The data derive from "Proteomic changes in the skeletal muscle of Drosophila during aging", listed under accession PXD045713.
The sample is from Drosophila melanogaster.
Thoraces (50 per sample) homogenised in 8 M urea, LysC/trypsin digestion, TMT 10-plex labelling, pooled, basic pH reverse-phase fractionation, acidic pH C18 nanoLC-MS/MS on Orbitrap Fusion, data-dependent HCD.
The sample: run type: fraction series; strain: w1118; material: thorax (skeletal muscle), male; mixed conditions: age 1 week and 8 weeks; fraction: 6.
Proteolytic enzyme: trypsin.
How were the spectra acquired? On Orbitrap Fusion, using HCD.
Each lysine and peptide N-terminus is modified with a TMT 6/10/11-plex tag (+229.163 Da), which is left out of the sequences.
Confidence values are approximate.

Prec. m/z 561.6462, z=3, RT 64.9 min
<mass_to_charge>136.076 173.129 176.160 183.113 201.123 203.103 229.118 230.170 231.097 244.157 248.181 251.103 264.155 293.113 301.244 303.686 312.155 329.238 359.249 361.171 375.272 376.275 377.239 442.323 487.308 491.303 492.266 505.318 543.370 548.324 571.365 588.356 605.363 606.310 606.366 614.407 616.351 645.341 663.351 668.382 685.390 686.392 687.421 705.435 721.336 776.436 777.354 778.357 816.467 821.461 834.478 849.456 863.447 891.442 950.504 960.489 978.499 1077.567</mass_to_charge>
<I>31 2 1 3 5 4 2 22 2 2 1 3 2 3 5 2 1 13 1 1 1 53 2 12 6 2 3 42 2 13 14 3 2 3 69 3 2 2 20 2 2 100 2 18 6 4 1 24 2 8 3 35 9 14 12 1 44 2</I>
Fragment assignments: imm. Y (136.076) | internal-VT-CO (173.129) | internal-VT-H2O (183.113) | internal-VT (201.123) | internal-TE-CO (203.103) | internal-EV (229.118) | tag ion (230.170) | internal-TE (231.097) | y2-H2O^2 (244.157) | internal-YE (293.113) | a1 (301.244) | y3^2 (303.686) | b1 (329.238) | y1-NH3 (359.249) | y1 (376.275) | b2 (442.323) | y2-H2O (487.308) | y2 (505.318) | a3 (543.370) | b3 (571.365) | y3-H2O (588.356) | y3 (606.366) | b4-H2O (668.382) | b4 (686.392) | y4-H2O (687.421) | y4 (705.435) | y5-H2O (816.467) | a5 (821.461) | y5 (834.478) | b5 (849.456) | a6 (950.504) | b6-H2O (960.489) | b6 (978.499) | b7 (1077.567)
Putative peptide: VLEDYEVTEK
Certainty: 99%
Precursor error: -0.7 ppm | Intensity explained: 81% | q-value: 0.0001 | Source protein: Titin (sls, Q9I7U4) | Precursor neutral mass: 1681.917 Da | Stretches of unproven order: none